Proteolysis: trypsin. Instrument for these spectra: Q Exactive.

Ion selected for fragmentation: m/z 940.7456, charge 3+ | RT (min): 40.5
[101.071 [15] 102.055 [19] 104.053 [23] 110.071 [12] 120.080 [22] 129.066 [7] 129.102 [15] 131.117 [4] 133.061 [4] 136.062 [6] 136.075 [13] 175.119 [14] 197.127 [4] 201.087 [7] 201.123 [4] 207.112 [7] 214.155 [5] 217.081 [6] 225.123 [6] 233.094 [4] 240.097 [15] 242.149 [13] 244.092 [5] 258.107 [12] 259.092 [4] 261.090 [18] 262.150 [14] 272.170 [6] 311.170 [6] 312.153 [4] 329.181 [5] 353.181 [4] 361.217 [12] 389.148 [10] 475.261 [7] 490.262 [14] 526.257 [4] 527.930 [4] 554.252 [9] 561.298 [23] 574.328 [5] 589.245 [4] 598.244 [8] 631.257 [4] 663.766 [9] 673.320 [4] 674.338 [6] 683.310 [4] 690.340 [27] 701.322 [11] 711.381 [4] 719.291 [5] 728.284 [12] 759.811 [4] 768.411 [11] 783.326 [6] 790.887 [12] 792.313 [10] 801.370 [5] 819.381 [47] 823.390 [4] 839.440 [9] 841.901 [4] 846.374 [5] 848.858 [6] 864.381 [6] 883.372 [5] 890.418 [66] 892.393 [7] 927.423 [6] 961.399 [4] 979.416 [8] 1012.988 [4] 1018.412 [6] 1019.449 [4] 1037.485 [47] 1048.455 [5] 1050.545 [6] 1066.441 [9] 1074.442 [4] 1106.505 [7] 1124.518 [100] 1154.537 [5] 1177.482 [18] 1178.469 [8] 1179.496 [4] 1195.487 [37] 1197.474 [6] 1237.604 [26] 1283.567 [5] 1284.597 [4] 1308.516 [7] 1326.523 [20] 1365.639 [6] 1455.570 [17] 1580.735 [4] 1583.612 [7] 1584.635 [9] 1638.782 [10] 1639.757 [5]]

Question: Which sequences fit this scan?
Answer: ESSLHFYDSEMEQLSFAEEAEVSR
Certainty: very high

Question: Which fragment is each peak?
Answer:
imm Q	101.071
a1	102.055
imm M	104.053
imm H	110.071
imm F	120.080
imm Y	136.075
y1	175.119
int(AE)	201.087
int(SL)	201.123
int(QL-CO)	214.155
b2	217.081
int(EM-CO)	233.094
int(EQ-H2O)	240.097
int(QL)	242.149
int(EQ)	258.107
int(EE)	259.092
int(EM)	261.090
y2	262.150
int(QLS-H2O)	311.170
int(QLS)	329.181
y3	361.217
int(MEQ)	389.148
y4	490.262
a5	526.257
b5	554.252
y5	561.298
b10-H2O 2+	589.245
b10 2+	598.244
b11 2+	663.766
y6-NH3	673.320
b6-H2O	683.310
y6	690.340
b6	701.322
b12-H2O 2+	719.291
b12 2+	728.284
b13 2+	792.313
y7-H2O	801.370
y7	819.381
b7-H2O	846.374
b14 2+	848.858
b7	864.381
b15-H2O 2+	883.372
y8	890.418
b8-H2O	961.399
b8	979.416
y9	1037.485
b9	1066.441
y10-H2O	1106.505
y10	1124.518
b10-H2O	1177.482
b10	1195.487
y11	1237.604
b11-H2O	1308.516
b11	1326.523
b12	1455.570
b13	1583.612

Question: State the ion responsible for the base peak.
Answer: m/z 1124.518 corresponds to y10, i.e. the last 10 residues (SFAEEAEVSR), charge 1+.